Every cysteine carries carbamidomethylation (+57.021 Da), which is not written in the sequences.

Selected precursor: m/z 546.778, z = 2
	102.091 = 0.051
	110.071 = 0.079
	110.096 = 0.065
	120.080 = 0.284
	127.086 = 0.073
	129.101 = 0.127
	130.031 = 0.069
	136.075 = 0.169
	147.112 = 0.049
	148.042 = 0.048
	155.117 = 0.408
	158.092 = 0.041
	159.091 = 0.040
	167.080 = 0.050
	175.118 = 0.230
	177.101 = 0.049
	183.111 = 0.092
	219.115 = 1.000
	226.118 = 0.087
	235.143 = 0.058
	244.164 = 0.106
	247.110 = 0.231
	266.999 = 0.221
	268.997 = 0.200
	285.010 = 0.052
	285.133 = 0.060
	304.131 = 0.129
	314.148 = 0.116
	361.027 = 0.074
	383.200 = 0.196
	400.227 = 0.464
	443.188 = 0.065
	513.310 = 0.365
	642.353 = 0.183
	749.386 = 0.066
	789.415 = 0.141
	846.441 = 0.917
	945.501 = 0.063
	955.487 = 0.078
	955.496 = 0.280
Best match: M(ox)VGFELPQR [0.99]
Mods: oxidation on M1
Molecular formula: C48H77N13O14S
Explained intensity: 63%
Observed mass: 1091.541 Da
Cleavage: one end was not made by the enzyme
Residues whose order the peaks leave open: P7-Q8
Peak identities:
219.115,a2+
846.441,y7+
400.227,y3+
513.310,y4+
120.080,immonium F
247.110,b2+
175.118,y1+
383.200,y3-NH3+
642.353,y5+
789.415,y6+
304.131,b3+
183.111,b2-CH4SO+
226.118,int PQ
945.501,y8+
158.092,y1-NH3+

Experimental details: Sample origin: Saccharomycopsis capsularis. The sample: strain: CBS 5064; material: cells; treatment: sporulation conditions; medium: YM agar; time: 24 days at 25 °C. Protease for the digest: trypsin. MS instrument: Q Exactive. Note that fragments of known charge are reported as if singly charged.